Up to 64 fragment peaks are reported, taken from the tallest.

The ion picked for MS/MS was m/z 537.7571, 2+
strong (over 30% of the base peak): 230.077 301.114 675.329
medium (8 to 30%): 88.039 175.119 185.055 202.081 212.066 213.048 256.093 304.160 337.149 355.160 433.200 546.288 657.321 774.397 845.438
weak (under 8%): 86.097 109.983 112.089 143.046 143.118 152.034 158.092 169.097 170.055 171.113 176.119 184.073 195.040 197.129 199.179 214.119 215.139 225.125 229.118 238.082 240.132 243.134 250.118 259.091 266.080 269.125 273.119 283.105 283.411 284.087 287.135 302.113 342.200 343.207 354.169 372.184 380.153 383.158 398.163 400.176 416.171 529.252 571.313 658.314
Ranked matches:
#1 DNAVELEER - near certain
PTMs: none
Formula: C43H71N13O19
Theoretical neutral mass: 1073.4989 Da
Matched intensity: 75%
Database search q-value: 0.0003
Organism: Streptococcus pneumoniae
Residues the ladder does not order: D1-N2
Matched peaks:
- y1, 175.119
- y2, 304.160
- y3, 433.200
- y4, 546.288
- y5, 675.329
- y6, 774.397
- y7, 845.438
- b2, 230.077
- b3, 301.114
- y1-NH3, 158.092
- y2-NH3, 287.135
- y5-H2O, 657.321
- b2-H2O, 212.066
- b2-NH3, 213.048
- b3-H2O, 283.105
- b3-NH3, 284.087
- b4-NH3, 383.158
- a1, 88.039
- a2, 202.081
- a3, 273.119
- AV-CO internal, 143.118
- AV internal, 171.113
- EL-CO internal, 215.139
- EL-H2O internal, 225.125
- VE internal, 229.118
- EL internal, 243.134
- EE internal, 259.091
- VEL internal, 342.200
- imm. L/I, 86.097

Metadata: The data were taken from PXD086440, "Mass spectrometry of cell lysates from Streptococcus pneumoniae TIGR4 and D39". The study's record names Streptococcus pneumoniae TIGR4 and Streptococcus pneumoniae D39. Experimental condition: strain: D39; genotype: wild type; material: cell lysate; extract: size-exclusion fractions 4-5, >10 kDa, SDS-PAGE band. Digestion: trypsin. How were the spectra acquired? On Q Exactive HF, using HCD.